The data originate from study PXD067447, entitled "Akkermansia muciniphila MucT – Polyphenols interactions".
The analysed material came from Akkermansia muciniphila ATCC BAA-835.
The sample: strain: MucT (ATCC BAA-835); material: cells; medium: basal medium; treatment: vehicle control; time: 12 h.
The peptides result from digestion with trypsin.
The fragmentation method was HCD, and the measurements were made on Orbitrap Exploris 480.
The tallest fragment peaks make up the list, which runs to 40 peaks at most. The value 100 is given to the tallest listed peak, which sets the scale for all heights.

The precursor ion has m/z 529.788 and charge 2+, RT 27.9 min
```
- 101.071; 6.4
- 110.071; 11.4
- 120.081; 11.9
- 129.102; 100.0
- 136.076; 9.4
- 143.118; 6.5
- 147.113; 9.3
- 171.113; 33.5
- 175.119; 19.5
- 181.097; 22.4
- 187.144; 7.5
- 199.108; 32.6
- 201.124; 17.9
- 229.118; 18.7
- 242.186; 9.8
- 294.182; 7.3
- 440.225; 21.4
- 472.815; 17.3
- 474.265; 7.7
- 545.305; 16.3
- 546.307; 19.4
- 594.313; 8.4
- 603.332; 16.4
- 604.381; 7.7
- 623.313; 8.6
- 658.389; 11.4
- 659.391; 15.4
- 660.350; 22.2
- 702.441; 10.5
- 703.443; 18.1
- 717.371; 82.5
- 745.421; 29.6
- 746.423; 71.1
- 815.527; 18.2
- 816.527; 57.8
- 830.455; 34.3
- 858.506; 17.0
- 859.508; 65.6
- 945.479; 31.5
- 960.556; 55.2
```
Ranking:
* IDIGGPSMLR (prob. 99%)
Modifications: none | Explained intensity: 25% | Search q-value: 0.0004 | Protein: Bifunctional purine biosynthesis protein PurH (purH, B2URE6) | Organism: Akkermansia muciniphila | Observed mass: 1057.561 Da
Matched peaks: 175.119 y1, 201.124 a2, 229.118 b2, 603.332 y5, 660.350 y6, 717.371 y7, 830.455 y8, 945.479 y9
Probably mixed in: PTISLALGER (2+, m/z 528.81): 199.108 b2, 474.265 y4, 545.305 y5, 658.389 y6, 745.421 y7, 858.506 y8